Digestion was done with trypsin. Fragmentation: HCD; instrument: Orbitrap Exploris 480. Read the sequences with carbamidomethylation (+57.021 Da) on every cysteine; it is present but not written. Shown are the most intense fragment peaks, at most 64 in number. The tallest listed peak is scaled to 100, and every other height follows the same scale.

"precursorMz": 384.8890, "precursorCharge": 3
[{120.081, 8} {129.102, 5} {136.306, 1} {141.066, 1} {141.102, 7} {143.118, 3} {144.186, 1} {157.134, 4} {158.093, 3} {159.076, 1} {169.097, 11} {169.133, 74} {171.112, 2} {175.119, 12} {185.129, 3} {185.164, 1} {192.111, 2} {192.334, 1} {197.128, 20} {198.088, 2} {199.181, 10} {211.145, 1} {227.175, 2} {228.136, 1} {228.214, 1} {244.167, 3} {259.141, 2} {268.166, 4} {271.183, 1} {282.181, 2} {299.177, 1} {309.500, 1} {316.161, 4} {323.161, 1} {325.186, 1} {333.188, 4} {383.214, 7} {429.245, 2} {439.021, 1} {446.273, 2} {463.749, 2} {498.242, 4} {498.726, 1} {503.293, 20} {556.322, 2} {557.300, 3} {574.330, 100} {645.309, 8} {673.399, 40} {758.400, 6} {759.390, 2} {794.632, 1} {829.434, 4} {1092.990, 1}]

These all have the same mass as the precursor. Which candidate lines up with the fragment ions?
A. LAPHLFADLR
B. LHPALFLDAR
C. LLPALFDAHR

Answer: C

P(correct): 0.99
Fragment ions:
ion	m/z
y1	175.119
y3	383.214
y3 2+	192.111
y4	498.242
y5	645.309
y5 2+	323.161
y6	758.400
y7	829.434
y8 2+	463.749
y8 3+	309.500
b2	227.175
y1-NH3	158.093
a2	199.181
F immonium	120.081